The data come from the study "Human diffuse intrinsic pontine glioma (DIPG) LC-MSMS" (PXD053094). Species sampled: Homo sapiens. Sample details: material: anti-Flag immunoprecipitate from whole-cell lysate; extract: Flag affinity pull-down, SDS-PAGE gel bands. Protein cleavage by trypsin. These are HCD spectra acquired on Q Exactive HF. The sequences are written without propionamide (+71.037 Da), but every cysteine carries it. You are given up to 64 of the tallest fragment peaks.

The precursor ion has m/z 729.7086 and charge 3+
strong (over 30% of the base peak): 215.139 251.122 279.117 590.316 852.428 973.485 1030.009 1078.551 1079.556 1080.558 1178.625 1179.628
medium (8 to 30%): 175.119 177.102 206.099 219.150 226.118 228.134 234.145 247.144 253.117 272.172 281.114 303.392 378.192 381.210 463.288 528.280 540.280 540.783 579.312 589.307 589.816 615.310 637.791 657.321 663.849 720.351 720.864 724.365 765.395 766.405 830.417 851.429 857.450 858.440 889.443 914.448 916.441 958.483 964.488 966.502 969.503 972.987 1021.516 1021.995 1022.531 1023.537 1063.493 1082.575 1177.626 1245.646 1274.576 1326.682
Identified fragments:
234.145,y2
381.210,y3
528.280,y4
657.321,y5
857.450,y7
958.483,y8
916.441,y15++
972.987,y16++
1030.009,y17++
615.310,b10++
830.417,b14++
964.488,y16-NH3++
226.118,b2-NH3
969.503,b8-NH3
973.485,y16++ 13C
Suggested sequence: KNITRPFEDQTSLEFFSK
How sure: secure
Could also be: none in contention
Explained intensity: 18%; Bonds covered: 9 of 17; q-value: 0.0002; Protein: Ribosome production factor 2 homolog (RPF2, Q9H7B2); Residues: 66-83; Species: Homo sapiens